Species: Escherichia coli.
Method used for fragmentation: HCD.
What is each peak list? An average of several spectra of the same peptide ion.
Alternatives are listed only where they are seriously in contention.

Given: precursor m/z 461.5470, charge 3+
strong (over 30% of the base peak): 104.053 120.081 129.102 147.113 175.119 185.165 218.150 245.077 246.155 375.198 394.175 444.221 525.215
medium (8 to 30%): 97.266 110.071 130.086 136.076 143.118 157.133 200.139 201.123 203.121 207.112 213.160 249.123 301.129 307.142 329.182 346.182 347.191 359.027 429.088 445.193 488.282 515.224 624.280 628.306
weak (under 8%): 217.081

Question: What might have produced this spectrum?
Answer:
* YHVDIMVMSC[Carbamidomethyl]K	high

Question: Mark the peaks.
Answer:
147.113	y1
129.102	y1-H2O
104.053	immonium M
394.175	y3
525.215	y4
130.086	y1-NH3
136.076	immonium Y
628.306	b5
301.129	b2
515.224	b4
624.280	y5
307.142	y2
110.071	immonium H

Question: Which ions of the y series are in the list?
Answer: y1, y2, y3, y4 and y5.

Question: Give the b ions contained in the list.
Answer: b2, b4 and b5.

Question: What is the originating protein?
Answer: Uncharacterized HTH-type transcriptional regulator YdjF (ydjF, P77721), residues 164 to 174.